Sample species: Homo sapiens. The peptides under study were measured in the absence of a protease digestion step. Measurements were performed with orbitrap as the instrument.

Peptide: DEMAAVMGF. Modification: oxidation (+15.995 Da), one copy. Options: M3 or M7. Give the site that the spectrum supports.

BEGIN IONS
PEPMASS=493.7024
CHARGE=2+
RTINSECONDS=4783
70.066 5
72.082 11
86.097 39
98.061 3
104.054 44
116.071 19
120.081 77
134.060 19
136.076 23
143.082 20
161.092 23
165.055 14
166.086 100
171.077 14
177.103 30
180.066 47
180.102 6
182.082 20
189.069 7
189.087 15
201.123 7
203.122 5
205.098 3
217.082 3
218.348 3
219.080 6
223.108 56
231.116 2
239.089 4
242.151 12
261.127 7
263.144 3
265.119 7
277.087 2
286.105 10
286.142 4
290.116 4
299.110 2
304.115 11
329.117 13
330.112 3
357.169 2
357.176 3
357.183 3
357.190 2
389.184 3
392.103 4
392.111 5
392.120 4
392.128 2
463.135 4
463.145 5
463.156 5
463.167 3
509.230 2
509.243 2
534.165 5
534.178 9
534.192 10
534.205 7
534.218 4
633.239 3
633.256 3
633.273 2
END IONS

The fragment evidence, b3 at 392.111, b4 at 463.145 and b5 at 534.192, agrees with M3 but not with M7. Position of the modification: M3. Written out: DEM(+15.99)AAVMGF.

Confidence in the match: 99%
Explained peaks: 72.082 (imm V), 104.054 (imm M), 120.081 (imm F), 166.086 (y1), 205.098 (y2-H2O), 217.082 (a2), 223.108 (y2), 242.151 (int(AAV)), 290.116 (int(M(+15.99)AA)), 389.184 (int(M(+15.99)AAV)), 392.111 (b3), 463.145 (b4), 534.192 (b5), 633.256 (b6)